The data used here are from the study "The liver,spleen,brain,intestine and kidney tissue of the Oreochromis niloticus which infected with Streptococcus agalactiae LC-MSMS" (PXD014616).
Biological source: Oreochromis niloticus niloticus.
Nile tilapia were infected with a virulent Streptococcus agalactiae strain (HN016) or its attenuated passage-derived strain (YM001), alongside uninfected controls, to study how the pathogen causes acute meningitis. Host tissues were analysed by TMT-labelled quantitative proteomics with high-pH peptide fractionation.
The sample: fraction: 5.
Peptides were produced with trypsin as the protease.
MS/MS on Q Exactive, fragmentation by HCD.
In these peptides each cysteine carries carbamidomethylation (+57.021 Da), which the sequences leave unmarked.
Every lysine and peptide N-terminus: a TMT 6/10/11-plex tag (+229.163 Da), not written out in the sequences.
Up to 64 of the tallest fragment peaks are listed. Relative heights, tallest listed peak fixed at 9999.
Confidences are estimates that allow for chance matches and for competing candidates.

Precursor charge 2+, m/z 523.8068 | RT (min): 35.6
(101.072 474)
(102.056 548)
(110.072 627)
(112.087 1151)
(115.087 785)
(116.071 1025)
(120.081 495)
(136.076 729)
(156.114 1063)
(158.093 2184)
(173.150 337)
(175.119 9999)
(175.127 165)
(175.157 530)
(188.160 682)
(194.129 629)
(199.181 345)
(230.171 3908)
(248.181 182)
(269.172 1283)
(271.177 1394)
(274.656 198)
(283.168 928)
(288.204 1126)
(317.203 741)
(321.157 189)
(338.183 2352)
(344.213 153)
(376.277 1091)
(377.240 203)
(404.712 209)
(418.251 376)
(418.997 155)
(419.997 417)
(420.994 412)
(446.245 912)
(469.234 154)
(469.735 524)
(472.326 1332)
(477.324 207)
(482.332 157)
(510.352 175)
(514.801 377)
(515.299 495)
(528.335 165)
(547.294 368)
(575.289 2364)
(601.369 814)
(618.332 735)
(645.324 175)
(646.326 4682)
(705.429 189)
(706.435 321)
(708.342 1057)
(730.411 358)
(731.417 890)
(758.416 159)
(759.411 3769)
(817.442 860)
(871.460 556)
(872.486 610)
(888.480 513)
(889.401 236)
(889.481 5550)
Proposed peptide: SEEALLR
Match probability: 0.55
Competing matches: SEAELLR 0.20
Assignments, assuming the first: 102.056 [E immonium]; 112.087 [R-NH3 immonium]; 158.093 [y1-NH3]; 175.119 [y1]; 230.171 [whole tag]; 271.177 [y2-NH3]; 288.204 [y2]; 317.203 [b1]; 418.251 [a2]; 446.245 [b2]; 472.326 [y4]; 514.801 [prec-H2O++]; 515.299 [prec-NH3++]; 547.294 [a3]; 575.289 [b3]; 601.369 [y5]; 618.332 [a4]; 646.326 [b4]; 730.411 [y6]; 731.417 [a5]; 759.411 [b5]